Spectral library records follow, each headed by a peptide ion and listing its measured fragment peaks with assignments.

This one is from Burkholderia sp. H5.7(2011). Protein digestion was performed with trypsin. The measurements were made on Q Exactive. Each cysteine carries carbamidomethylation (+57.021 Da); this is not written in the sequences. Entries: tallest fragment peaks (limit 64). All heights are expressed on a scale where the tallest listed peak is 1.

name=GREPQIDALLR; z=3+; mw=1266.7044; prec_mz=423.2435
  m/z 101.072 (I 0.08) "imm. Q"
  m/z 110.072 (I 0.11)
  m/z 112.087 (I 0.04) "imm. R-NH3"
  m/z 115.087 (I 0.06)
  m/z 120.081 (I 0.39)
  m/z 129.103 (I 0.13)
  m/z 136.076 (I 0.06)
  m/z 147.113 (I 0.08)
  m/z 157.134 (I 0.09) "AL-CO internal"
  m/z 158.093 (I 0.06) "y(1)-NH3"
  m/z 159.077 (I 0.08) "DA-CO internal"
  m/z 159.092 (I 0.07)
  m/z 173.129 (I 0.08)
  m/z 175.119 (I 0.40) "y(1)"
  m/z 185.128 (I 0.13) "AL internal"
  m/z 185.165 (I 0.09)
  m/z 187.071 (I 0.06) "DA internal"
  m/z 197.106 (I 0.07) "b(2)-NH3"
  m/z 197.127 (I 0.07)
  m/z 197.614 (I 0.15)
  m/z 199.181 (I 0.04)
  m/z 201.123 (I 0.09) "ID-CO internal"
  m/z 213.160 (I 0.04)
  m/z 214.131 (I 0.09) "b(2)"
  m/z 215.139 (I 0.06)
  m/z 220.617 (I 0.07) "b(4)²⁺"
  m/z 226.118 (I 0.08) "PQ internal"
  m/z 229.120 (I 0.06) "ID internal"
  m/z 230.150 (I 0.09)
  m/z 270.649 (I 0.04)
  m/z 271.176 (I 0.12) "y(2)-NH3"
  m/z 272.172 (I 0.06)
  m/z 284.645 (I 0.07) "b(5)²⁺"
  m/z 288.203 (I 0.21) "y(2)"
  m/z 294.182 (I 0.04) "y(5)²⁺"
  m/z 295.177 (I 0.06)
  m/z 300.156 (I 0.11) "IDA internal"
  m/z 315.178 (I 0.07) "a(3)"
  m/z 318.676 (I 0.18)
  m/z 343.172 (I 0.31) "b(3)"
  m/z 346.183 (I 0.05)
  m/z 401.287 (I 0.26) "y(3)"
  m/z 417.246 (I 0.07)
  m/z 439.242 (I 0.03)
  m/z 440.227 (I 0.16) "b(4)"
  m/z 457.253 (I 0.52)
  m/z 472.325 (I 0.66) "y(4)"
  m/z 533.262 (I 0.05)
  m/z 540.288 (I 0.22) "a(5)"
  m/z 545.323 (I 0.04)
  m/z 546.299 (I 0.05)
  m/z 568.284 (I 0.78) "b(5)"
  m/z 570.329 (I 0.04) "y(5)-NH3"
  m/z 587.352 (I 1.00) "y(5)"
  m/z 589.348 (I 0.09)
  m/z 603.329 (I 0.07)
  m/z 632.336 (I 0.10)
  m/z 636.354 (I 0.05)
  m/z 653.372 (I 0.05)
  m/z 660.377 (I 0.06)
  m/z 700.437 (I 0.27) "y(6)"
  m/z 731.416 (I 0.05)
  m/z 779.361 (I 0.06) "b(7)-NH3"
  m/z 796.396 (I 0.05) "b(7)"
$$$$
Posterior probability: 0.99

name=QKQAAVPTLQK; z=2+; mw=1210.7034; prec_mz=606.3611
  m/z 84.045 (I 0.10) "imm. Q-NH3"
  m/z 84.081 (I 0.29) "imm. K-NH3"
  m/z 86.097 (I 0.13) "imm. L/I"
  m/z 101.072 (I 0.16) "a(1)"
  m/z 110.071 (I 0.03)
  m/z 127.087 (I 0.08)
  m/z 129.103 (I 0.65) "y(1)-H2O"
  m/z 130.087 (I 0.10) "y(1)-NH3"
  m/z 136.076 (I 0.09)
  m/z 143.118 (I 0.04)
  m/z 147.113 (I 0.19) "y(1)"
  m/z 155.081 (I 0.08)
  m/z 175.119 (I 0.10)
  m/z 187.108 (I 0.30)
  m/z 199.107 (I 0.03) "PT internal"
  m/z 208.913 (I 0.08)
  m/z 208.935 (I 0.03)
  m/z 222.123 (I 0.14)
  m/z 239.151 (I 0.52) "b(2)-H2O"
  m/z 240.134 (I 0.39) "b(2)-NH3"
  m/z 240.158 (I 0.03)
  m/z 242.150 (I 0.03) "LQ internal"
  m/z 244.129 (I 0.09)
  m/z 257.161 (I 0.17) "b(2)"
  m/z 258.146 (I 0.13) "y(2)-NH3"
  m/z 274.104 (I 0.03)
  m/z 275.172 (I 0.14) "y(2)"
  m/z 294.181 (I 0.03)
  m/z 311.171 (I 0.04)
  m/z 350.181 (I 0.07)
  m/z 352.199 (I 0.03)
  m/z 368.192 (I 0.04) "b(3)-NH3"
  m/z 370.209 (I 0.03) "QAAV internal"
  m/z 385.218 (I 0.09) "b(3)"
  m/z 388.253 (I 0.08) "y(3)"
  m/z 440.249 (I 0.15) "PTLQ internal"
  m/z 469.275 (I 0.04) "b(9)²⁺"
  m/z 509.281 (I 0.06) "b(5)-H2O"
  m/z 510.269 (I 0.09) "b(5)-NH3"
  m/z 542.334 (I 0.04) "y(10)²⁺"
  m/z 562.877 (I 0.03)
  m/z 563.378 (I 0.04)
  m/z 563.889 (I 0.15)
  m/z 568.341 (I 0.07) "y(5)-H2O"
  m/z 569.333 (I 0.03) "y(5)-NH3"
  m/z 581.344 (I 0.03)
  m/z 584.889 (I 0.03)
  m/z 586.356 (I 1.00) "y(5)"
  m/z 588.840 (I 0.04)
  m/z 589.333 (I 0.04)
  m/z 597.355 (I 0.37) "parent-H2O²⁺"
  m/z 608.352 (I 0.18) "b(6)-H2O"
  m/z 609.338 (I 0.13) "b(6)-NH3"
  m/z 626.363 (I 0.03) "b(6)"
  m/z 685.422 (I 0.23) "y(6)"
  m/z 756.464 (I 0.19) "y(7)"
  m/z 827.502 (I 0.29) "y(8)"
  m/z 838.387 (I 0.07)
  m/z 919.530 (I 0.08) "b(9)-H2O"
  m/z 937.532 (I 0.03) "b(9)"
  m/z 938.543 (I 0.18) "y(9)-NH3"
  m/z 939.526 (I 0.03)
  m/z 955.561 (I 0.23) "y(9)"
  m/z 967.438 (I 0.03)
$$$$
Posterior probability: 0.99

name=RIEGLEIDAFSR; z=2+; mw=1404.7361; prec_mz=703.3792
  m/z 112.088 (I 0.10) "imm. R-NH3"
  m/z 115.087 (I 0.04)
  m/z 116.071 (I 0.02)
  m/z 120.081 (I 0.25) "imm. F"
  m/z 129.103 (I 0.09)
  m/z 130.062 (I 0.02)
  m/z 130.086 (I 0.04)
  m/z 136.076 (I 0.08)
  m/z 143.119 (I 0.04)
  m/z 147.114 (I 0.02)
  m/z 157.109 (I 0.12) "y(1)-H2O"
  m/z 158.093 (I 0.08) "y(1)-NH3"
  m/z 175.119 (I 0.31) "y(1)"
  m/z 183.150 (I 0.07)
  m/z 225.171 (I 0.09)
  m/z 229.121 (I 0.02) "ID internal"
  m/z 235.108 (I 0.02) "FS internal"
  m/z 244.167 (I 0.02)
  m/z 245.125 (I 0.16) "y(2)-NH3"
  m/z 262.152 (I 0.04) "y(2)"
  m/z 270.193 (I 0.02) "b(2)"
  m/z 300.156 (I 0.02) "IEG internal"
  m/z 303.668 (I 0.07)
  m/z 382.209 (I 0.02) "b(3)-NH3"
  m/z 392.192 (I 0.07) "y(3)-NH3"
  m/z 399.235 (I 0.21) "b(3)"
  m/z 463.233 (I 0.04) "y(4)-NH3"
  m/z 463.755 (I 0.02) "b(8)²⁺"
  m/z 480.257 (I 1.00) "y(4)"
  m/z 552.313 (I 0.02) "b(5)-NH3"
  m/z 569.342 (I 0.04) "b(5)"
  m/z 578.257 (I 0.02) "y(5)-NH3"
  m/z 670.383 (I 0.02)
  m/z 673.854 (I 0.02)
  m/z 681.361 (I 0.06) "b(6)-NH3"
  m/z 685.371 (I 0.02)
  m/z 685.858 (I 0.07)
  m/z 694.371 (I 0.16) "parent-H2O²⁺"
  m/z 694.866 (I 0.92) "parent-NH3²⁺"
  m/z 698.133 (I 0.08)
  m/z 698.385 (I 0.21) "b(6)"
  m/z 698.616 (I 0.06)
  m/z 708.371 (I 0.12) "y(6)"
  m/z 708.680 (I 0.07)
  m/z 709.197 (I 0.07)
  m/z 811.461 (I 0.05) "b(7)"
  m/z 837.420 (I 0.06) "y(7)"
  m/z 854.510 (I 0.04)
  m/z 909.473 (I 0.14) "b(8)-NH3"
  m/z 910.463 (I 0.05)
  m/z 922.415 (I 0.02)
  m/z 926.496 (I 0.83) "b(8)"
  m/z 997.535 (I 0.17) "b(9)"
  m/z 1007.518 (I 0.19) "y(9)"
  m/z 1116.602 (I 0.05) "a(10)"
  m/z 1118.557 (I 0.02) "y(10)-H2O"
  m/z 1136.563 (I 0.12) "y(10)"
  m/z 1144.606 (I 0.08) "b(10)"
  m/z 1145.593 (I 0.05)
  m/z 1214.616 (I 0.02) "b(11)-NH3"
  m/z 1231.631 (I 0.07) "b(11)"
  m/z 1249.645 (I 0.13) "y(11)"
  m/z 1346.705 (I 0.05)
  m/z 1347.692 (I 0.06)
$$$$
Posterior probability: 0.99

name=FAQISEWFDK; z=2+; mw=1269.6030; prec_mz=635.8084
  m/z 101.071 (I 0.49) "imm. Q"
  m/z 108.731 (I 0.04)
  m/z 110.071 (I 0.06)
  m/z 120.081 (I 1.00) "imm. F"
  m/z 129.102 (I 0.15) "y(1)-H2O"
  m/z 130.086 (I 0.05) "y(1)-NH3"
  m/z 136.075 (I 0.08)
  m/z 147.112 (I 0.12) "y(1)"
  m/z 159.091 (I 0.15) "imm. W"
  m/z 169.132 (I 0.04)
  m/z 175.118 (I 0.04)
  m/z 191.117 (I 0.41) "a(2)"
  m/z 197.127 (I 0.07)
  m/z 200.102 (I 0.08) "AQ internal"
  m/z 214.155 (I 0.06)
  m/z 219.111 (I 0.24) "b(2)"
  m/z 262.139 (I 0.14) "y(2)"
  m/z 303.649 (I 0.07)
  m/z 303.690 (I 0.08)
  m/z 321.130 (I 0.21)
  m/z 337.105 (I 0.05)
  m/z 339.138 (I 0.05)
  m/z 339.177 (I 0.13)
  m/z 347.170 (I 0.25) "b(3)"
  m/z 403.159 (I 0.07) "SEW internal"
  m/z 409.206 (I 0.20) "y(3)"
  m/z 518.251 (I 0.23)
  m/z 595.283 (I 0.18) "y(4)"
  m/z 725.328 (I 0.05)
  m/z 811.357 (I 0.28) "y(6)"
  m/z 812.361 (I 0.47)
  m/z 924.441 (I 0.08) "y(7)"
  m/z 925.446 (I 0.30)
  m/z 1035.486 (I 0.05)
  m/z 1036.474 (I 0.19)
  m/z 1053.506 (I 0.13)
  m/z 1124.528 (I 0.13)
$$$$
Posterior probability: 0.99

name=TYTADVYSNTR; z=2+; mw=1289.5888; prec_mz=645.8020
  m/z 101.071 (I 0.04)
  m/z 136.076 (I 0.14) "imm. Y"
  m/z 143.118 (I 0.05)
  m/z 145.097 (I 0.04) "TA-CO internal"
  m/z 173.093 (I 0.04) "TA internal"
  m/z 175.118 (I 0.08) "y(1)"
  m/z 237.123 (I 1.00) "a(2)"
  m/z 237.148 (I 0.05)
  m/z 265.117 (I 0.32) "b(2)"
  m/z 270.106 (I 0.04)
  m/z 303.682 (I 0.15)
  m/z 348.152 (I 0.07) "b(3)-H2O"
  m/z 366.164 (I 0.05) "b(3)"
  m/z 477.245 (I 0.12) "y(4)"
  m/z 561.295 (I 0.08)
  m/z 640.303 (I 0.30) "y(5)"
  m/z 739.370 (I 0.22) "y(6)"
  m/z 854.393 (I 0.33) "y(7)"
  m/z 925.436 (I 0.25) "y(8)"
  m/z 1026.482 (I 0.51) "y(9)"
$$$$
Posterior probability: 0.99